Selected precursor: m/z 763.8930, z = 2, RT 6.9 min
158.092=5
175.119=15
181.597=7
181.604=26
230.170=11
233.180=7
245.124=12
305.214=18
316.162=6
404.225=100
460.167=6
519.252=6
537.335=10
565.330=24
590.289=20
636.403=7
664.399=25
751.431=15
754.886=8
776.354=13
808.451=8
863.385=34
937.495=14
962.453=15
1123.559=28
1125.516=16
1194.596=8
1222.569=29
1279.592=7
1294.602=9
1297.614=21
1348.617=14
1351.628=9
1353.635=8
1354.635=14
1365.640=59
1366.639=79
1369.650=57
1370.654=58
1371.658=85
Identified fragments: 175.119: y1+, 404.225: y4+, 519.252: y5+, 590.289: y6+, 776.354: y8+, 863.385: y9+, 962.453: y10+, 1125.516: y11+, 565.330: b2+, 664.399: b3+, 751.431: b4+, 808.451: b5+, 937.495: b6+, 1123.559: b8+, 1194.596: b9+, 158.092: y1-NH3+, 245.124: y2-NH3+, 316.162: y3-NH3+, 537.335: a2+, 636.403: a3+, 754.886: precursor-H2O++, 305.214: cleaved tag
Plausible peptides: {"[TMTpro]-PYVSGEADAASR": 0.99}
PTMs: a TMTpro tag on the N-terminus
Elemental formula: C59[13C]7H104N16[15N]2O23
Calculated monoisotopic mass: 1525.7697 Da
Bond coverage: 10 of 11
Taxon: Mus musculus

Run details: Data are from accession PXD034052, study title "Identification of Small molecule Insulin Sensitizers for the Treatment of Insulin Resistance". Species sampled: Mus musculus. The protease here was trypsin. Spectra from Orbitrap Eclipse, fragmentation method HCD.